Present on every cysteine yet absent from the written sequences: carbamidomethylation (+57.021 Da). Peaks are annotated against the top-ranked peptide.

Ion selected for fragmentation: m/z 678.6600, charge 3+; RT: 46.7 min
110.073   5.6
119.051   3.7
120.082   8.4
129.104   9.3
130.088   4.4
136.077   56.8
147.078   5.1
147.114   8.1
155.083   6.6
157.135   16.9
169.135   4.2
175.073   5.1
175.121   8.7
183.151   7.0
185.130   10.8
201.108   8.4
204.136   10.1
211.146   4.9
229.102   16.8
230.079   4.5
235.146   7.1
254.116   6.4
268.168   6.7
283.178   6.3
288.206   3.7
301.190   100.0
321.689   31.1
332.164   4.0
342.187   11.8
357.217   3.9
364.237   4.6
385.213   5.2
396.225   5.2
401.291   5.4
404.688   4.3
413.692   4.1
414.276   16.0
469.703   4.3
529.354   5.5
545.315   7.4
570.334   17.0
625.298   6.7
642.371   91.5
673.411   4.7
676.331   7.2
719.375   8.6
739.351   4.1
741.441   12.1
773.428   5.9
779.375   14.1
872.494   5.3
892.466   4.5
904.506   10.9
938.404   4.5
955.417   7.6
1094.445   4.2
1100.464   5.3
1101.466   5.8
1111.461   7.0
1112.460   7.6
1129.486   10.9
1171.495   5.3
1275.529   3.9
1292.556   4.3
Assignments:
- 129.104: y1-H2O
- 130.088: y1-NH3
- 136.077: Imm-Y
- 147.078: a2
- 147.114: y1
- 155.083: int PG
- 175.073: b2
- 183.151: int PL-CO
- 201.108: int PM-CO
- 204.136: y2
- 211.146: int PL
- 229.102: int PM
- 230.079: int ND
- 254.116: b3-H2O
- 268.168: int PLG
- 283.178: y3-H2O
- 301.190: y3
- 321.689: y6²⁺
- 342.187: int PML
- 357.217: a4
- 385.213: b4
- 414.276: y4
- 545.315: y5
- 625.298: int PLGQND
- 642.371: y6
- 741.441: y7
- 904.506: y8
- 1112.460: b11-H2O
- 1275.529: b12-H2O
Likeliest peptide: SSPLGQNDN(deam)SEYVPMLPGK (tentative, 40%) or SSPLGQN(deam)DNSEYVPMLPGK (doubtful, 35%) or SSPLGQ(deam)NDNSEYVPMLPGK (doubtful, 20%)
Localization is not certain.
From protein: Insulin receptor substrate 4 (IRS4, O14654)
Residues: 817-835
Protein's organism: Homo sapiens
Observed mass: 2032.958 Da

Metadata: Sampled organism(s): Homo sapiens. Digestion: trypsin. For these spectra the fragmentation method was HCD.